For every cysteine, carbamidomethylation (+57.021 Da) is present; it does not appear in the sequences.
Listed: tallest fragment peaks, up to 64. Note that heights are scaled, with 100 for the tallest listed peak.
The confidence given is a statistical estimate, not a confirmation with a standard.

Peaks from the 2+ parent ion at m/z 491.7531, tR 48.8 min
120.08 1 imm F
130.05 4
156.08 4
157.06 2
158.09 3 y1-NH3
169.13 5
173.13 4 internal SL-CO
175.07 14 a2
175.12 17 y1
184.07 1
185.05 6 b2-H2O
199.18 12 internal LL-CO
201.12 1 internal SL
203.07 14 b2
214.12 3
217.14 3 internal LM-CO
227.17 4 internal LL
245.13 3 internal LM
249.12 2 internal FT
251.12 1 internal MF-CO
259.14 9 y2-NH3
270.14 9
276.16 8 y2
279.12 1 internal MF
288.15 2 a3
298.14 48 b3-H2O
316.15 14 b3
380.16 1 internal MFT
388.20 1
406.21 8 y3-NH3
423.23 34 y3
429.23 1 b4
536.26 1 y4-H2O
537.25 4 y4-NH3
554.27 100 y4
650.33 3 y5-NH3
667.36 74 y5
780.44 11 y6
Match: DSLLMFTR
Estimated probability: 99%
Mods: none; Chemical formula: C43H71N11O13S; Share of listed intensity explained: 93%; Bond coverage: 6 of 7; Protein: Myeloma-overexpressed gene protein (MYEOV, Q96EZ4); Taxon: Homo sapiens; Precursor neutral mass: 981.492 Da

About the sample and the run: Taxonomy: Homo sapiens. The protease here was trypsin. Fragmentation = HCD.